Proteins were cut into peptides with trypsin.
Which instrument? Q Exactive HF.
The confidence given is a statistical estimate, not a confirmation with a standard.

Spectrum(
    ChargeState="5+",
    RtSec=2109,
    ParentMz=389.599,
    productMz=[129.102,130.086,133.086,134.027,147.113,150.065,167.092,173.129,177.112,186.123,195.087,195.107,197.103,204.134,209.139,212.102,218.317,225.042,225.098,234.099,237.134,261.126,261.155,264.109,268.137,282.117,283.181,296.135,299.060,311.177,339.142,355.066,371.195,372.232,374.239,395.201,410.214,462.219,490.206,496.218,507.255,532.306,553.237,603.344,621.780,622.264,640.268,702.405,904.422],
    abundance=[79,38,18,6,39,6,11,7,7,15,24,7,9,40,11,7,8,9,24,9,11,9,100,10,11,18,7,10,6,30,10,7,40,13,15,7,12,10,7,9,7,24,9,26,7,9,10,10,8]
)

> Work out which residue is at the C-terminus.
K (lysine).

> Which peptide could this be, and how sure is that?
GGSHVDSIGHGTHVAGTIGGK
Posterior probability: 0.99
Close rivals: none

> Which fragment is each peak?
y(1)-18 = 129.102, y(1)-17 = 130.086, y(1) = 147.113, GH-28 internal = 167.092, y(2)-18 = 186.123, GH internal = 195.087, SH-28 internal = 197.103, y(2) = 204.134, HV-28 internal = 209.139, SH internal = 225.098, HV internal = 237.134, y(3) = 261.155, GSH-18 internal = 264.109, GSH internal = 282.117, HGT internal = 296.135, b(4) = 339.142, y(4) = 374.239, SIGH internal = 395.201, y(6) = 532.306, b(6) = 553.237, y(7) = 603.344, b(13)^2 = 621.780, b(7)-18 = 622.264, b(7) = 640.268, y(8) = 702.405